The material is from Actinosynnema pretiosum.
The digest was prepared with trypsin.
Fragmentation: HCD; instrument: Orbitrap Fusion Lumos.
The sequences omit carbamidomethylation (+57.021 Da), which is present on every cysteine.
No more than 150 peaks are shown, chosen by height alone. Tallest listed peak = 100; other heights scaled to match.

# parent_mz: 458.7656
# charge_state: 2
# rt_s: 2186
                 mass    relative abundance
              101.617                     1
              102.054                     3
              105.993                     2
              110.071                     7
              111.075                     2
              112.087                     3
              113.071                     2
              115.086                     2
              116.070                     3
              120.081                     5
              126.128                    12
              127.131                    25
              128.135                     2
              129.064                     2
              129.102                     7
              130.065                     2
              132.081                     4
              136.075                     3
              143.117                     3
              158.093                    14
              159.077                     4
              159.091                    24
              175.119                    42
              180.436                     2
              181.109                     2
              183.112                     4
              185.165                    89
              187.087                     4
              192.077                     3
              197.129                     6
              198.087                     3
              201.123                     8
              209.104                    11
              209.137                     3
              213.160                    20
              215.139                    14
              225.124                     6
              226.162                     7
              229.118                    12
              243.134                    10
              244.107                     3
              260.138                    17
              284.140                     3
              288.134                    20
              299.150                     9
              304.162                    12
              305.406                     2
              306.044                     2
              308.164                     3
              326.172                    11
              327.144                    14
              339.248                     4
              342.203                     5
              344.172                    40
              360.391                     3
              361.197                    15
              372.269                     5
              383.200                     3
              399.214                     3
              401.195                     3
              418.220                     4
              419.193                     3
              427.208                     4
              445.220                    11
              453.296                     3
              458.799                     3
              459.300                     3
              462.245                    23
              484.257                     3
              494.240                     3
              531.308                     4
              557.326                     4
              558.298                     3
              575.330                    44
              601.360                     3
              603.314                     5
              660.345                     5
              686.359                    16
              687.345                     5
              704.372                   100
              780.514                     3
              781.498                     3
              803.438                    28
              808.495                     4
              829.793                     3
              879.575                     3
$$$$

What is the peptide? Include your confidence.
{"LVELTWR": "secure, 99%"}

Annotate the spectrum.
mz,ion
102.054,E immonium
112.087,R-NH3 immonium
158.093,y_1-NH3
159.091,W immonium
175.119,y_1
185.165,a_2
197.129,int(LT-H2O)
201.123,int(VE-CO)
213.160,b_2
215.139,int(LT)
225.124,int(EL-H2O)
229.118,int(VE)
243.134,int(EL)
260.138,int(TW-CO)
288.134,int(TW)
342.203,b_3
344.172,y_2-NH3
361.197,y_2
445.220,y_3-NH3
462.245,y_3
558.298,y_4-NH3
575.330,y_4
686.359,y_5-H2O
687.345,y_5-NH3
704.372,y_5
803.438,y_6

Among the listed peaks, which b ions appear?
b2 and b3.

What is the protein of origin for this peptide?
Probable cytosol aminopeptidase (pepA, A0AA45LBZ0), residues 205 to 211.

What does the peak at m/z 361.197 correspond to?
At m/z 361.197 the ion is y_2, which denotes the last 2 residues (WR), charge 1+.